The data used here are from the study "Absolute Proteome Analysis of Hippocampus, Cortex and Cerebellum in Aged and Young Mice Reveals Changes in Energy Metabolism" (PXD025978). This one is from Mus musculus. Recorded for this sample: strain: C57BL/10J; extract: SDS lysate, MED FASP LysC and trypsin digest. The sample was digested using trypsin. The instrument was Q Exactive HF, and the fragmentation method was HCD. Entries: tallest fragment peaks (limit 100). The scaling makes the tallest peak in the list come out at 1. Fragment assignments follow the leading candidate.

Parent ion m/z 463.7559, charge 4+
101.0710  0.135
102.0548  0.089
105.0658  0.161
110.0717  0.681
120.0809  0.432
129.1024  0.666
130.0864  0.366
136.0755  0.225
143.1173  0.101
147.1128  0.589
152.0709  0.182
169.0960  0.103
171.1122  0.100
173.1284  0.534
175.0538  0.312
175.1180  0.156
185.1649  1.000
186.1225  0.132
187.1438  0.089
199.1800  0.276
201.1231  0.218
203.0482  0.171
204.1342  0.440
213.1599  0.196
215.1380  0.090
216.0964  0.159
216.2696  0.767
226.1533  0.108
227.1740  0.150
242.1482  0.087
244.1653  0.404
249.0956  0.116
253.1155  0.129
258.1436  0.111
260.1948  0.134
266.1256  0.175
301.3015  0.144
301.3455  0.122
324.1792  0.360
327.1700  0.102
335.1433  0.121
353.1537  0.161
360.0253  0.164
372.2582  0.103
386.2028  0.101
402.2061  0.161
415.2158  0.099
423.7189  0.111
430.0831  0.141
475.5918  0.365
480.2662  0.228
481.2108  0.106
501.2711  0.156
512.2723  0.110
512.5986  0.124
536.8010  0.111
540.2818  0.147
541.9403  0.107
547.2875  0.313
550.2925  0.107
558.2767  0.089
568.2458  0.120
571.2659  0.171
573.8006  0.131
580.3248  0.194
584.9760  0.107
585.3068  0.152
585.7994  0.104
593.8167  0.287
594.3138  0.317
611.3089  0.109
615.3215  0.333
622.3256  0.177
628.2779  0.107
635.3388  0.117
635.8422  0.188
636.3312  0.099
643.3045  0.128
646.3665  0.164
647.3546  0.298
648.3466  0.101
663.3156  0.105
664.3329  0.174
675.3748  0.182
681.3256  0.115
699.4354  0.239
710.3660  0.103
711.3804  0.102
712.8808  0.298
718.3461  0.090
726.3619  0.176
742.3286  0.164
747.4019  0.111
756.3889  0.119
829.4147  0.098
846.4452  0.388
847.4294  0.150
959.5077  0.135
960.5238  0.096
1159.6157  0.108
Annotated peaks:
* 147.1128 = y1
* 204.1342 = y2
* 675.3748 = y6
* 846.4452 = y8
* 423.7189 = y8++
* 959.5077 = y9
* 480.2662 = y9++
* 536.8010 = y10++
* 580.3248 = y11++
* 712.8808 = y13++
* 475.5918 = y13+++
* 547.2875 = y15+++
* 584.9760 = y16+++
* 213.1599 = b2
* 550.2925 = b15+++
* 129.1024 = y1-H2O
* 130.0864 = y1-NH3
* 186.1225 = y2-H2O
* 386.2028 = y7-H2O++
* 829.4147 = y8-NH3
* 415.2158 = y8-NH3++
* 635.3388 = y12-H2O++
* 635.8422 = y12-NH3++
* 1159.6157 = b11-H2O
* 185.1649 = a2
* 335.1433 = int SQH-H2O
* 353.1537 = int SQH
* 481.2108 = int SQHQ
* 101.0710 = imm(Q)
* 110.0717 = imm(H)
* 585.3068 = y16+++ iso1
Putative peptide: VISQHQSLLGNIRSDGK, almost certain
Modifications: none | Monoisotopic mass: 1850.9963 Da | Precursor mass error: -1.0 ppm | Matched intensity: 40% | Bond coverage: 10 of 16 | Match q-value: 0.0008 | Measured neutral mass: 1850.994 Da | Specificity: one end was not made by the enzyme | Order not fixed by the main ion series: S3-Q4, H5-Q6, G10-N11, I12-D15